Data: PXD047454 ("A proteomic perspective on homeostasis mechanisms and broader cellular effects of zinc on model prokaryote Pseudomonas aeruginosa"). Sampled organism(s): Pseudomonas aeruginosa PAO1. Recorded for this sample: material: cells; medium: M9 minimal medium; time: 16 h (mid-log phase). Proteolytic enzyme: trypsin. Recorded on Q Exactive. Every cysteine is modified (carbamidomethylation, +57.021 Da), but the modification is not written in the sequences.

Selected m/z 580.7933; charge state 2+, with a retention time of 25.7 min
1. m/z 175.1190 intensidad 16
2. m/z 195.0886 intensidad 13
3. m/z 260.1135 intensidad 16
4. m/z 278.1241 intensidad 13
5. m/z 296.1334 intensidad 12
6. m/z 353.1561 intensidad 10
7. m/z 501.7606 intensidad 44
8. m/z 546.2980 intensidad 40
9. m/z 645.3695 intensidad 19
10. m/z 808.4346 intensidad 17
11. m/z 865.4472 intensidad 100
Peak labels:
y(1) +R: 175.1190
y(5): 546.2980
y(6) +V: 645.3695
y(7) +Y: 808.4346
y(8) +G: 865.4472
y(9)(2+) +H: 501.7606
b(3) +ASH: 296.1334
b(4) +G: 353.1561
b(3)-H2O: 278.1241
internal HG: 195.0886
Top hit: ASHGYVGTVNR
Probability correct: 99%
Runners-up: none
Mods: none
Elemental formula: C49H77N17O16
Calculated mass: 1159.5734 Da
Precursor error: -1.2 ppm
Share of listed intensity explained: 95%
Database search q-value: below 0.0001
Protein match: Efflux pump membrane transporter (mexF, Q9I0Y8)
Position in protein: 532-542
Protein's organism: Pseudomonas aeruginosa
Neutral mass: 1159.572 Da
Stretches of unproven order: A1-S2, G7-N10